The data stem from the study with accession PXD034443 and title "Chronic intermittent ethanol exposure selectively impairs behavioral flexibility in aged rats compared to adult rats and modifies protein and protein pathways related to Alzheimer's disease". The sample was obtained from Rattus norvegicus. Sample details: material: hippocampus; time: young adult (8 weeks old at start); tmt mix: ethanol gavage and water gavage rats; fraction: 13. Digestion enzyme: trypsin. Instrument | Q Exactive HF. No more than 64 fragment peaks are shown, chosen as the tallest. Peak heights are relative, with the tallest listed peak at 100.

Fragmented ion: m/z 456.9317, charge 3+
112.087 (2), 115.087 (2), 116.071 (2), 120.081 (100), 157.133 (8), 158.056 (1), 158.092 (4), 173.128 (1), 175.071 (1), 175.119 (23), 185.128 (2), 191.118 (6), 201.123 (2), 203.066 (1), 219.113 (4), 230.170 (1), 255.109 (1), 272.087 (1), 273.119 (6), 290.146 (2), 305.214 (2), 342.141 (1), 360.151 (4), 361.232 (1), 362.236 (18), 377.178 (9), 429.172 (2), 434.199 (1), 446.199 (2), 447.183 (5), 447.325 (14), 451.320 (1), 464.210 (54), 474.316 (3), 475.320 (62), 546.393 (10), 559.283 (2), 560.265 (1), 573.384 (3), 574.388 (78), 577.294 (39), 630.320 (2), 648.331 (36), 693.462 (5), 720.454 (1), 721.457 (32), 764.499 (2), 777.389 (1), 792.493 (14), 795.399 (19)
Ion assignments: imm. R-17 at 112.087, imm. F at 120.081, int(AI-28) at 157.133, y1-17 at 158.092, int(IS-28) at 173.128, int(SS) at 175.071, y1 at 175.119, int(AI) at 185.128, int(FA-28) at 191.118, int(IS) at 201.123, int(SD) at 203.066, int(FA) at 219.113, y2-17 at 273.119, y2 at 290.146, cleaved tag at 305.214, y3-17 at 360.151, b1 at 362.236, y3 at 377.178, y4-18 at 446.199, y4-17 at 447.183, a2 at 447.325, y4 at 464.210, b2 at 475.320, a3 at 546.393, y5-18 at 559.283, y5-17 at 560.265, b3 at 574.388, y5 at 577.294, y6-18 at 630.320, y6 at 648.331, a4 at 693.462, b4 at 721.457, a5 at 764.499, y7-18 at 777.389, b5 at 792.493, y7 at 795.399
Peptide: [TMTpro]-GLVFAISSDR, 99%
Modifications: a TMTpro tag on the N-terminus | Chemical formula: C55[13C]7H102N14[15N]2O18 | Calculated mass: 1367.7734 Da | Precursor error: -0.1 ppm | Intensity explained: 96% | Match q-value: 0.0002 | Protein match: Serine/threonine-protein kinase DCLK2 (Dclk2, Q5MPA9) | Protein positions: 86-95 | Taxon: Rattus norvegicus | Order not shown by the fragments: none